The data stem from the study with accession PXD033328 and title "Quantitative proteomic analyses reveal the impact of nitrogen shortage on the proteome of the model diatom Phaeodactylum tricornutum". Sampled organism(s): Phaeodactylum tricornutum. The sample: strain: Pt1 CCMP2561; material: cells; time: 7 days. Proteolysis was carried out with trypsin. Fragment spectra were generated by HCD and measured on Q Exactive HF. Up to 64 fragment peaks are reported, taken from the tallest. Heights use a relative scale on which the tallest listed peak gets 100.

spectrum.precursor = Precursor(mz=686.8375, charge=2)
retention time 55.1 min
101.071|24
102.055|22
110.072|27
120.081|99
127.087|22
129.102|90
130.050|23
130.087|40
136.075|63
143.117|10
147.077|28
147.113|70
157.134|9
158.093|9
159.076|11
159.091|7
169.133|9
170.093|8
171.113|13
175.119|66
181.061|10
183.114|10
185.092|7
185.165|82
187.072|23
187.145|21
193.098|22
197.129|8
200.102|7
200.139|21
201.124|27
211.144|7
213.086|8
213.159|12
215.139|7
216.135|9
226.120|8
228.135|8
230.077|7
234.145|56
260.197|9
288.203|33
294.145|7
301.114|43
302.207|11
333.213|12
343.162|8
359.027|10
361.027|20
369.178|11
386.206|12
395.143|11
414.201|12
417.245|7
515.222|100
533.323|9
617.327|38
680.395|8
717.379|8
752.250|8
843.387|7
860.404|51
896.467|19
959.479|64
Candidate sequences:
* ADNIVQDAEEIR (prob. 0.99)
Precursor mass error: -1.9 ppm; Explained intensity: 28%; Cleavages seen: 8 of 11; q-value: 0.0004; Source protein: AB hydrolase-1 domain-containing protein (PHATRDRAFT_47448, B7G3E7); Location: 344-355; Species: Phaeodactylum tricornutum; Precursor neutral mass: 1371.660 Da; Order not fixed by the main ion series: A1-D2, Q6-D7, A8-E9
Peaks accounted for:
101.071|24 "imm(Q)"
102.055|22 "imm(E)"
110.072|27 "?"
120.081|99 "?"
127.087|22 "?"
129.102|90 "?"
130.050|23 "?"
130.087|40 "?"
136.075|63 "?"
143.117|10 "?"
147.077|28 "?"
147.113|70 "?"
157.134|9 "?"
158.093|9 "y1-NH3"
159.076|11 "a2"
159.091|7 "?"
169.133|9 "?"
170.093|8 "?"
171.113|13 "?"
175.119|66 "y1"
181.061|10 "?"
183.114|10 "?"
185.092|7 "?"
185.165|82 "?"
187.072|23 "b2"
187.145|21 "?"
193.098|22 "?"
197.129|8 "?"
200.102|7 "?"
200.139|21 "?"
201.124|27 "?"
211.144|7 "?"
213.086|8 "?"
213.159|12 "?"
215.139|7 "?"
216.135|9 "?"
226.120|8 "?"
228.135|8 "?"
230.077|7 "?"
234.145|56 "?"
260.197|9 "?"
288.203|33 "y2"
294.145|7 "?"
301.114|43 "b3"
302.207|11 "?"
333.213|12 "?"
343.162|8 "DNI internal"
359.027|10 "?"
361.027|20 "?"
369.178|11 "?"
386.206|12 "a4"
395.143|11 "?"
414.201|12 "b4"
417.245|7 "y3"
515.222|100 "?"
533.323|9 "?"
617.327|38 "y5"
680.395|8 "?"
717.379|8 "?"
752.250|8 "?"
843.387|7 "y7-NH3"
860.404|51 "y7"
896.467|19 "?"
959.479|64 "y8"